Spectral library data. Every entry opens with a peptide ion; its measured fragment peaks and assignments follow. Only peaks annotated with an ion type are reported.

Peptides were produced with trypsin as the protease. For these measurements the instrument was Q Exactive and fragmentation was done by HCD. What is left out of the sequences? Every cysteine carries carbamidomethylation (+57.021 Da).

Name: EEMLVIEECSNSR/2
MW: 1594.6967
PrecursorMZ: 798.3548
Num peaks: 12
104.053 172 immonium M
245.132 123 internal ML
259.092 323 b2
372.121 241 b3-H2O
390.135 333 b3
485.206 122 b4-H2O
503.216 141 b4
623.255 165 y5
752.294 280 y6
881.341 587 y7
994.424 999 y8
1093.495 439 y9
Probability correct: 99%

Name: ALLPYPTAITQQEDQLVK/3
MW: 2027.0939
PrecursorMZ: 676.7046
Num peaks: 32
101.071 99 immonium Q
130.086 170 y1-NH3
136.076 105 immonium Y
147.113 308 y1
157.134 650 a2
185.129 999 b2
199.108 95 internal PT
230.115 120 internal TQ
233.129 417 internal PY-CO
246.181 154 y2
252.135 176 internal PTA-H2O
261.123 240 internal PY
270.145 243 internal PTA
298.214 121 b3
383.230 154 internal PTAI
487.327 113 y4
530.262 158 internal PYPTA
558.334 135 b5
602.350 166 y5
643.345 250 internal PYPTAI
727.387 87 y13-NH3++
731.395 237 y6
735.895 183 y13++
827.463 83 b8
842.423 161 y7-NH3
859.454 348 y7
970.480 150 y8-NH3
987.517 134 y8
1088.561 400 y9
1201.636 107 y10
1272.682 105 y11
1470.782 201 y13
Probability correct: 99%

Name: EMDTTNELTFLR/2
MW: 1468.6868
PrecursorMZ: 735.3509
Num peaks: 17
120.081 424 immonium F
175.119 644 y1
216.099 291 internal TN
217.081 202 internal DT
226.082 260 internal NE-H2O
233.095 582 a2
243.080 301 b2-H2O
244.093 288 internal NE
435.272 629 y3
536.324 661 y4
649.411 657 y5
778.439 458 y6
803.290 225 b7-H2O
892.493 927 y7
993.525 651 y8
1094.573 635 y9
1209.615 999 y10
Probability correct: 99%